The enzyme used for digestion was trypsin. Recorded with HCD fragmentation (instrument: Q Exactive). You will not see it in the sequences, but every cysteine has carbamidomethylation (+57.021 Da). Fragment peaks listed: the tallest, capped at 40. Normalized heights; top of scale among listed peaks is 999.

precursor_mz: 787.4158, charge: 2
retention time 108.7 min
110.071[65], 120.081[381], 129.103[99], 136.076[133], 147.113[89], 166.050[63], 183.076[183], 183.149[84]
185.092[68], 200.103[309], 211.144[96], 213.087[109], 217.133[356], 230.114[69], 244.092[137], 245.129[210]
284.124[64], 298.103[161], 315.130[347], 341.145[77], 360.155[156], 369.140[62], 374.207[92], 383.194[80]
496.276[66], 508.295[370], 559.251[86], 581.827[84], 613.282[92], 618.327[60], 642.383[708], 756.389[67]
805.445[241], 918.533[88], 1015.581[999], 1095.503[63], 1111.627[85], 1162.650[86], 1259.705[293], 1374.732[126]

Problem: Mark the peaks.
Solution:
- y1 +K, 147.113
- y6, 642.383
- y7 +Y, 805.445
- y8 +L, 918.533
- y9 +P, 1015.581
- y9²⁺, 508.295
- y10 +F, 1162.650
- y10²⁺, 581.827
- y11 +P, 1259.705
- y12 +D, 1374.732
- b2 +AQ, 200.103
- b3 +D, 315.130
- b5 +PF, 559.251
- y1-H2O, 129.103
- b2-NH3, 183.076
- b3-NH3, 298.103
- PL-CO internal, 183.149
- DP-CO internal, 185.092
- PL internal, 211.144
- DP internal, 213.087
- PF-CO internal, 217.133
- QD internal, 244.092
- PF internal, 245.129
- PGE internal, 284.124
- QDP internal, 341.145
- DPF internal, 360.155
- PLY internal, 374.207
- PGEV internal, 383.194
- PGEVL internal, 496.276
- PFPLY internal, 618.327
- Imm-F, 120.081
- Imm-Y, 136.076

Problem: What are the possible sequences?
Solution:
* AQDPFPLYPGEVLK, probability 99%

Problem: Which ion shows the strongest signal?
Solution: m/z 1015.581 is identified as y9, representing the last 9 residues (PLYPGEVLK), charge 1+.

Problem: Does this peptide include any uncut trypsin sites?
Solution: Count: 0.

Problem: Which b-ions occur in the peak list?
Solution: b2, b3 and b5.